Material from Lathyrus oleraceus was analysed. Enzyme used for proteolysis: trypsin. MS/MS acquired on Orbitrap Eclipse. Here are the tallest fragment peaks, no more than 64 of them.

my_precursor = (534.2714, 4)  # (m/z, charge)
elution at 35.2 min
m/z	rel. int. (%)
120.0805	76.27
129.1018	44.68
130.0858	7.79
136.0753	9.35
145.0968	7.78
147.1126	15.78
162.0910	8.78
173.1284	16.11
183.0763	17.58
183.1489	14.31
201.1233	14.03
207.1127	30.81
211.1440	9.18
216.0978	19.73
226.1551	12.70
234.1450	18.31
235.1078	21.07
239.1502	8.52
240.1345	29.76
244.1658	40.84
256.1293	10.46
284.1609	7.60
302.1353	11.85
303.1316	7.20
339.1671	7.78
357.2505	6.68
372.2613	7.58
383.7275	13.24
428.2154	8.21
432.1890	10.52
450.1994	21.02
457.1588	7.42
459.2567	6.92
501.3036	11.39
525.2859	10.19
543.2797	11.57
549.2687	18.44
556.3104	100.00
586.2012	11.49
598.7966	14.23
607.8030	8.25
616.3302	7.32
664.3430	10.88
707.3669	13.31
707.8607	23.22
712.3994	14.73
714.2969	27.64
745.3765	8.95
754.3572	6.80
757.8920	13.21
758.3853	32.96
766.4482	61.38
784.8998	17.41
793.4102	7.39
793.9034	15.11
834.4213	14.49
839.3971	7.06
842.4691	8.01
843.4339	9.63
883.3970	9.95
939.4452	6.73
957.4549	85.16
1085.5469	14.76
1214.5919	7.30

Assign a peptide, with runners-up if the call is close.
1. FSSQVATSIQKPDEDEKPK, near certain

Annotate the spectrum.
{"120.0805": "Imm-F", "129.1018": "y1-18", "130.0858": "y1-17", "147.1126": "y1", "173.1284": "internal SI-28", "201.1233": "internal SI", "207.1127": "a2", "216.0978": "internal SQ", "226.1551": "y2-18", "235.1078": "b2", "244.1658": "y2", "303.1316": "internal SSQ", "372.2613": "y3", "432.1890": "b4-18", "450.1994": "b4", "457.1588": "internal PDED", "501.3036": "y4", "543.2797": "y9(2+)", "549.2687": "b5", "586.2012": "internal PDEDE", "598.7966": "y10-17(2+)", "616.3302": "y5", "707.3669": "y12(2+)", "714.2969": "internal PDEDEK", "745.3765": "y6", "757.8920": "y13(2+)", "784.8998": "y14-17(2+)", "793.4102": "y14(2+)", "834.4213": "y15-17(2+)", "939.4452": "y8-18", "957.4549": "y8", "1085.5469": "y9"}

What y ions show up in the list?
y1, y2, y3, y4, y5, y6, y8, y9, y12, y13 and y14.

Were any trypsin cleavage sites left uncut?
There are none.

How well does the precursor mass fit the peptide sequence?
-1.2 ppm, based on a calculated m/z of 534.2720.